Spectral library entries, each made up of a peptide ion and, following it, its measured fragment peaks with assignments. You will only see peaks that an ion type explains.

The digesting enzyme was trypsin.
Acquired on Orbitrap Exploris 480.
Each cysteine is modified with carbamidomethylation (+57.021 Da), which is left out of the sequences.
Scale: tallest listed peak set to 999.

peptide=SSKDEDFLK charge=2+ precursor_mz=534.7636
> 120.081 | 181 = immonium F
> 129.102 | 999 = y1-18
> 130.086 | 218 = y1-17
> 147.076 | 95 = a2
> 147.113 | 412 = y1
> 175.071 | 74 = b2
> 260.197 | 126 = y2
> 407.265 | 158 = y3
> 507.172 | 78 = int DEDF
> 651.334 | 123 = y5
> 662.263 | 183 = b6
> 748.353 | 75 = y6-18
> 766.361 | 657 = y6
> 809.329 | 160 = b7
> 877.429 | 134 = y7-17
> 894.457 | 612 = y7
> 981.488 | 319 = y8
> 1068.520 | 932 = precursor
Estimated confidence: almost certain